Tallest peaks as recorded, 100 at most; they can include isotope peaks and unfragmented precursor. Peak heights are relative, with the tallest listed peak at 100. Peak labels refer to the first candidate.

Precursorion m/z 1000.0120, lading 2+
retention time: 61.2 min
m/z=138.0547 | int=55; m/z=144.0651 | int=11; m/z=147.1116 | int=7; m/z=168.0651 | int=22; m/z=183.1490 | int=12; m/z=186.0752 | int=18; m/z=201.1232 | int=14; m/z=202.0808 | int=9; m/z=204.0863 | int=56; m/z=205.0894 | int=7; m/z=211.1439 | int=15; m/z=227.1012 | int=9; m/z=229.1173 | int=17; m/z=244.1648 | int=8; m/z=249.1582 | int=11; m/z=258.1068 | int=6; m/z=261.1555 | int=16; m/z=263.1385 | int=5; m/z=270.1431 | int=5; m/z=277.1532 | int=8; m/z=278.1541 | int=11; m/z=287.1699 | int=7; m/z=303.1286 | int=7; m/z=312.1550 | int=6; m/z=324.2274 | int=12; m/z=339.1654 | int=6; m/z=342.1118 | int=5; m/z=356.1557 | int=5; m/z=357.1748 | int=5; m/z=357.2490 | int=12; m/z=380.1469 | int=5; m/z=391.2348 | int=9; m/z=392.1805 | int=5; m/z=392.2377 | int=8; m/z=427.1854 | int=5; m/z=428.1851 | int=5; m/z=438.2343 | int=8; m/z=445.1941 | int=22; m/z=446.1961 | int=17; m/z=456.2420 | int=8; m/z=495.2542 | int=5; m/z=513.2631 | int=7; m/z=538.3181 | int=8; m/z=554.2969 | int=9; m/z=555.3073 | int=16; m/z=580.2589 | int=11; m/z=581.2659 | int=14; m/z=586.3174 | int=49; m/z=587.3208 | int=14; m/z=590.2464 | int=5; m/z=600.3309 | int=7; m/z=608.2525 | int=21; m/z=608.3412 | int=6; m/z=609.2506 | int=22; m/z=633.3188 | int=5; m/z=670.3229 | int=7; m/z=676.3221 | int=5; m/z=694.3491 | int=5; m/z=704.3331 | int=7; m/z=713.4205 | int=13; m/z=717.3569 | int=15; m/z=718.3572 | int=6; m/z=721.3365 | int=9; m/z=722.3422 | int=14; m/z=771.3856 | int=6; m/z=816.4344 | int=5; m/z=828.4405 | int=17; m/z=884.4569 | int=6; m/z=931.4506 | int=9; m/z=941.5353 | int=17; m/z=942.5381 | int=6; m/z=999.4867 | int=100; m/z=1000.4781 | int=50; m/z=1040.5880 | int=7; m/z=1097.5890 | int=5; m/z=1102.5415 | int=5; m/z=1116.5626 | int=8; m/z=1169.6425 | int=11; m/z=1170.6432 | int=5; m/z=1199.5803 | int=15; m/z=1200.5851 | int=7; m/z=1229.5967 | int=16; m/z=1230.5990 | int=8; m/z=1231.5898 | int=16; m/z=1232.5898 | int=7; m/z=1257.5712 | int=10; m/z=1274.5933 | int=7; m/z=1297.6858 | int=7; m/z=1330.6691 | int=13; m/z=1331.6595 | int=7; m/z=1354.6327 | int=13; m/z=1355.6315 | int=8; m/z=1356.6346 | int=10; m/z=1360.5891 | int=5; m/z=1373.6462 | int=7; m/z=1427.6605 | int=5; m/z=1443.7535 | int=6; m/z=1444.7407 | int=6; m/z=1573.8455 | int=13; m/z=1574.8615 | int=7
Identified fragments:
147.1116: y1
261.1555: y2
586.3174: y5
717.3569: y6
816.4344: y7
931.4506: y8
1102.5415: y9
1274.5933: y11
1373.6462: y12
202.0808: b2
303.1286: b3
513.2631: b5
1257.5712: y11-NH3
1356.6346: y12-NH3
495.2542: b5-H2O
608.3412: b6-H2O
633.3188: b12-NH3^2
587.3208: y5 isotope
718.3572: y6 isotope
Leading candidate: SNTPILVDGK(carb)DVMPEVNK
Posterior probability: 0.90
Mods: carbamylation on K10; Monoisotopic mass: 1998.0092 Da; Matched intensity: 16%; Cleavages seen: 12 of 17; Protein match: Glucose-6-phosphate isomerase (GPI, P06744); Location: 107-124; Taxon: Homo sapiens; Neutral mass: 1998.009 Da; Stretches of unproven order: S1-N2, P4-I5, D8-G9, P14-V16

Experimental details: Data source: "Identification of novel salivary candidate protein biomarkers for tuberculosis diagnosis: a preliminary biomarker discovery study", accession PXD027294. Sample: Homo sapiens. Saliva from people presenting with symptoms suggestive of tuberculosis was profiled by label-free shotgun proteomics to find candidate diagnostic protein biomarkers. Eleven confirmed TB cases were age-matched with eleven patients with other respiratory diseases, and pooled TB and non-TB samples were also run. Recorded for this sample: material: saliva. The peptides result from digestion with trypsin. Spectra from Q Exactive, fragmentation method HCD.